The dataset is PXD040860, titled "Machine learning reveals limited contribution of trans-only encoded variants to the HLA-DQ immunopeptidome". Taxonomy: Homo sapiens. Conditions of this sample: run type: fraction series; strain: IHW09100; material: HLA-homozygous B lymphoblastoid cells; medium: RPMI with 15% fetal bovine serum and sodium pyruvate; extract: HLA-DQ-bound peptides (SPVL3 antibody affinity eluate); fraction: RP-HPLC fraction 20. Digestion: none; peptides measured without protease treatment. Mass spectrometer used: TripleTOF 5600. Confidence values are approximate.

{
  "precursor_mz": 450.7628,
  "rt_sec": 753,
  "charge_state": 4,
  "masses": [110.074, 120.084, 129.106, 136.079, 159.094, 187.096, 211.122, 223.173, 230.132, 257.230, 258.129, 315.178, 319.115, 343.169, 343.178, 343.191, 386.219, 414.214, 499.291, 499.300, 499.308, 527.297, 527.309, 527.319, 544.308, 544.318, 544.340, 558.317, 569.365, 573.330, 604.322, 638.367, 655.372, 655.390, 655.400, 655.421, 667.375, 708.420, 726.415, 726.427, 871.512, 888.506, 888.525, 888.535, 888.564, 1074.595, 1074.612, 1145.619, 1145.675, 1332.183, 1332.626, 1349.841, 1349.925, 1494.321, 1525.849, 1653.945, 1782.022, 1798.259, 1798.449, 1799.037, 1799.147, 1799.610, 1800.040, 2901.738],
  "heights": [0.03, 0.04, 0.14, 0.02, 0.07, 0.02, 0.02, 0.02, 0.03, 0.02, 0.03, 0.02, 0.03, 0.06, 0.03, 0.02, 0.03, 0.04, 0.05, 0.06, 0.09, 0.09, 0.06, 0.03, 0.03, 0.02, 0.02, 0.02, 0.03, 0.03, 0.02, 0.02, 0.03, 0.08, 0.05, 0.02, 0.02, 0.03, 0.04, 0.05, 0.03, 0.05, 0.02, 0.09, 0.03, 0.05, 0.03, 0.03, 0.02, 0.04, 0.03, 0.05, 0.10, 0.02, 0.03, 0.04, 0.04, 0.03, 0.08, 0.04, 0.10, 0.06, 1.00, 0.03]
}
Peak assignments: prec 1800.040; y1-H2O 129.106; b5 527.297; b6 655.390; W immonium 159.094; a5 499.300; b3 343.169; b7 726.427; b15 1653.945; b4 414.214; b7-H2O 708.420; y10++ 573.330; y9 1074.612; a4 386.219; y8-NH3 871.512; y10 1145.619; b14 1525.849; a3 315.178; y6-NH3++ 343.191; b6-NH3 638.367; y8 888.525
Interpretation: GERALKAWSVARLSQK, probability 99%
Mods: none
Monoisotopic mass: 1799.0166 Da
Explained intensity: 53%
Bonds covered: 8 of 15
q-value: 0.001
Species: Bos taurus
Precursor neutral mass: 1799.022 Da
Order not fixed by the main ion series: G1-R3, S9-S14